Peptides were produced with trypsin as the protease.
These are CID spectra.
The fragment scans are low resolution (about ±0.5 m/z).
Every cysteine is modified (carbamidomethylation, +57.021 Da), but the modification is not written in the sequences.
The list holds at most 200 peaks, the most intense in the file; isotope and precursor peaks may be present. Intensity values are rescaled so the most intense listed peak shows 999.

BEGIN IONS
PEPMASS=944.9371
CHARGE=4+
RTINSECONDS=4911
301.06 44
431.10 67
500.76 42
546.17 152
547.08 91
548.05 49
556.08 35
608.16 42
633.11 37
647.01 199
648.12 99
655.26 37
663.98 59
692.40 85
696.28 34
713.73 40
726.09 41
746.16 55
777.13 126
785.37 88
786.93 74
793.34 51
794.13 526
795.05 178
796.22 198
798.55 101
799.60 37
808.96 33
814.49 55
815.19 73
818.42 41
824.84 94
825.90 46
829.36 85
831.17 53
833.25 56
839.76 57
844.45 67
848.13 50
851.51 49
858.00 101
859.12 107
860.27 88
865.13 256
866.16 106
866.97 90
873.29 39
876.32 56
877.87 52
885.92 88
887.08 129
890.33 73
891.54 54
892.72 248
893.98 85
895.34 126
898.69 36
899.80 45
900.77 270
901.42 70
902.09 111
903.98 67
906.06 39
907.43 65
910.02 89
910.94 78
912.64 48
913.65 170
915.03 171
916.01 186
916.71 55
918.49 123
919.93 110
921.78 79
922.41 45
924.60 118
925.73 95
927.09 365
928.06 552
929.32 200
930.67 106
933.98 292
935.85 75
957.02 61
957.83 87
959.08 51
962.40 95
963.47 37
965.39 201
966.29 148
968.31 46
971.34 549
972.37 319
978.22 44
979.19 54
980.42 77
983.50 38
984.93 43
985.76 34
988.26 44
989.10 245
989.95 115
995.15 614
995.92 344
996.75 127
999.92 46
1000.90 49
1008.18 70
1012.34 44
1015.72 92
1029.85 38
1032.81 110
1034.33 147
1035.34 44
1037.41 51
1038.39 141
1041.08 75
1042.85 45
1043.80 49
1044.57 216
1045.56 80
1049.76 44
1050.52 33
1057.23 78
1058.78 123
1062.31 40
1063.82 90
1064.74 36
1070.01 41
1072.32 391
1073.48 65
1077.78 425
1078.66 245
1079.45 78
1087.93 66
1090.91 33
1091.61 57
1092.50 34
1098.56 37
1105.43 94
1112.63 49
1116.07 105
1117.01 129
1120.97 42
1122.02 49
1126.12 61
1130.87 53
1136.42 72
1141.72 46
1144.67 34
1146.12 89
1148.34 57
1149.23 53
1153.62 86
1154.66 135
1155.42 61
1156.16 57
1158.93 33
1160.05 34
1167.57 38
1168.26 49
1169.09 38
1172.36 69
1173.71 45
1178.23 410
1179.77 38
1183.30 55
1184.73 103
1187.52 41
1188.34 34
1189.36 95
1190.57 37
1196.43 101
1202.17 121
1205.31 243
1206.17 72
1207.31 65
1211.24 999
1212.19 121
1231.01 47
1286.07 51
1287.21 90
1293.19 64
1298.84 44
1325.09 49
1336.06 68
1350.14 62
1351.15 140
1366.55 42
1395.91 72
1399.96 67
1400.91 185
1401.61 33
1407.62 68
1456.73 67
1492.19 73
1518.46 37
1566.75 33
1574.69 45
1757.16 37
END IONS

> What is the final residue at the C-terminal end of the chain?
K (lysine).

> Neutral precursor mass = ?
Applying (m/z − 1.00728) × 4 yields 3775.719 Da.

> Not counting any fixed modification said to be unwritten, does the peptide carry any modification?
Yes, the peptide bears oxidation on M4.

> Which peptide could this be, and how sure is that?
1. LCHM(+15.99)TLSHDNTGPDPSWDVEYVEVIAFTDNAVK	high, 98%

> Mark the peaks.
y4 at 431.10 | y5 at 546.17 | y6 at 647.01 | y6 isotope at 648.12 | b12^2+ at 692.40 | y7-17 at 777.13 | y7 at 794.13 | y7 isotope at 795.05 | b7 at 859.12 | y8 at 865.13 | y8 isotope at 866.16 | b23^3+ at 900.77 | b25^3+ at 971.34 | b26^3+ at 995.15 | b28^3+ at 1077.78 | b20^2+ at 1154.66